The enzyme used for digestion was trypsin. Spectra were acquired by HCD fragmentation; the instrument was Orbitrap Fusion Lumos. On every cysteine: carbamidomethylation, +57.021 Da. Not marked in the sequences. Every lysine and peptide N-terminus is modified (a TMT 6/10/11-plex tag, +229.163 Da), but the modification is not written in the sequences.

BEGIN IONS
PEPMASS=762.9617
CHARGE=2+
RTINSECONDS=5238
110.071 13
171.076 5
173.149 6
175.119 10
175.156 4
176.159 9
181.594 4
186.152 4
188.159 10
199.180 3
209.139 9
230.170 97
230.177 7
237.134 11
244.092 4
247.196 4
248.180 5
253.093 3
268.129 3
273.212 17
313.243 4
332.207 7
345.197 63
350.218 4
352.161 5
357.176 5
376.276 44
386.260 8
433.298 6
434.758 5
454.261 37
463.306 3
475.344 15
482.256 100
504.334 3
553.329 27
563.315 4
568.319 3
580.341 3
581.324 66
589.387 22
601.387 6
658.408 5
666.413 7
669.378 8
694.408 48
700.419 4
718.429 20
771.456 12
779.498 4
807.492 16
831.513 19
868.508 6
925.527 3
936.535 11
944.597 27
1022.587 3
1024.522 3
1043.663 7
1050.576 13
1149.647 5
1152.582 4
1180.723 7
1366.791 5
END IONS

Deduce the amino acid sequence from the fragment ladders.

Precursor (2+) at m/z 762.9617: neutral mass 1523.909 Da.

The y-ion series, read from the C-terminus, with a start of 19.018 (water plus a proton):
y1 376.276: +357.258 = K(+229.16)
y2 475.344: +99.068 = V
y3 589.387: +114.043 = N
y4 718.429: +129.042 = E
y5 831.513: +113.084 = L/I
y6 944.597: +113.084 = L/I
y7 1043.663: +99.066 = V
y8 1180.723: +137.060 = H
What is left from the last y ion to MH+: 344.19 = D with the terminal +229.16

Reading the b ions from the N-terminus, with a proton (1.007) as the start:
b1 345.197: +344.190 = D with the terminal +229.16
b2 482.256: +137.059 = H
b3 581.324: +99.068 = V
b4 694.408: +113.084 = L/I
b5 807.492: +113.084 = L/I
b6 936.535: +129.043 = E
b7 1050.576: +114.041 = N
b8 1149.647: +99.071 = V
Beyond the last b ion, up to the whole peptide (MH+, less water): 357.26 = K(+229.16)

The match is the peptide DHVLLENVK. Its calculated mass is 1523.908 Da. These steps cannot tell L from I.

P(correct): 99%
Assigned peaks: 110.071 = imm H; 209.139 = HV-CO internal; 230.170 = intact tag; 237.134 = HV internal; 244.092 = EN internal; 345.197 = b1; 350.218 = HVL internal; 357.176 = LEN internal; 376.276 = y1; 454.261 = a2; 463.306 = HVLL internal; 475.344 = y2; 482.256 = b2; 553.329 = a3; 563.315 = b3-H2O; 581.324 = b3; 589.387 = y3; 666.413 = a4; 694.408 = b4; 700.419 = y4-H2O; 718.429 = y4; 779.498 = a5; 807.492 = b5; 831.513 = y5; 936.535 = b6; 944.597 = y6; 1022.587 = a7; 1043.663 = y7; 1050.576 = b7; 1149.647 = b8; 1180.723 = y8